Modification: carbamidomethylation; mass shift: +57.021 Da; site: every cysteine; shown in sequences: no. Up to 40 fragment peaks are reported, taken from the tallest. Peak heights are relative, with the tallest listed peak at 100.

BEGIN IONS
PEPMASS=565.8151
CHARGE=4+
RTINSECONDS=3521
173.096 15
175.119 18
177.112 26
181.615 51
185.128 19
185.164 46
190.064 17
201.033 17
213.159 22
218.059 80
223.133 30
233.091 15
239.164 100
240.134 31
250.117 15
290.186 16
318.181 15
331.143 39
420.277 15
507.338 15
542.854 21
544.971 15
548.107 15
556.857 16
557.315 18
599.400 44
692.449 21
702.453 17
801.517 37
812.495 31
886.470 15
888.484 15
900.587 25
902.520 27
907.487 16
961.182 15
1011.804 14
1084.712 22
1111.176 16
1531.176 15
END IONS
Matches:
- GCIVDANM[+15.9949]SVLALVVLKKGEK, probability 90%
Modified residues: oxidation on M8
Molecular formula: C98H174N26O30S2
Calculated monoisotopic mass: 2259.2331 Da
Mass error: -0.8 ppm
Share of listed intensity explained: 33%
Bond coverage: 9 of 20
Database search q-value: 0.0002
Observed mass: 2259.231 Da
Matched peaks: y6 = 702.453 | y7 = 801.517 | y8 = 900.587 | y9++ = 507.338 | y10 = 1084.712 | y10++ = 542.854 | y11++ = 599.400 | y13++ = 692.449 | b2 = 218.059 | b3 = 331.143 | a2 = 190.064

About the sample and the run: Sample origin: Drosophila melanogaster. Experimental condition: material: ovary; extract: streptavidin-enriched biotinylated peptides. Proteins were digested with trypsin. The mass spectrometer used was Orbitrap Eclipse, with HCD as the fragmentation method.